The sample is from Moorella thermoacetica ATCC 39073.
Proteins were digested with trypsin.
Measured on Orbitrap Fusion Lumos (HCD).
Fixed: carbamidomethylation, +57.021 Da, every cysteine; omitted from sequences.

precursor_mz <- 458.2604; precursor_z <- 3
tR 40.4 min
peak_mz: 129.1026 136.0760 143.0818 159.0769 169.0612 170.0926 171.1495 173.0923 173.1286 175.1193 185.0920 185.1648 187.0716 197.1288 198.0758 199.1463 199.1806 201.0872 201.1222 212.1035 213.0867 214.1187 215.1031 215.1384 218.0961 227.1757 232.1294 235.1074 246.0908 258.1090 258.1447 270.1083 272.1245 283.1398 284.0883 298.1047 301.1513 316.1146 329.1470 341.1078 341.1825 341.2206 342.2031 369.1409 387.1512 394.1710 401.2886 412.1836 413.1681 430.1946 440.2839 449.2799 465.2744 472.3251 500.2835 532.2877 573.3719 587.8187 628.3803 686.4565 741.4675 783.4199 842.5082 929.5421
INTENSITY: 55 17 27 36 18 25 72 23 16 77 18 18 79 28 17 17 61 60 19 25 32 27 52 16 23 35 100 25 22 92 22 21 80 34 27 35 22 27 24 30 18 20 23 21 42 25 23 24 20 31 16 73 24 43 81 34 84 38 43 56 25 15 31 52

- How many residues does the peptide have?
  12 residues in total.

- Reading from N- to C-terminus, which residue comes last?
  R, arginine.

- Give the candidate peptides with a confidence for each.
  1. VVNMSTIKPLDR (99%)

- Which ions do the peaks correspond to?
  a(2) 171.15; y(1) 175.12; b(2) 199.15; y(8)(2+) 465.27; y(4) 500.28; y(10)(2+) 587.82; y(5) 628.38; y(6) 741.47; y(7) 842.51; y(8) 929.54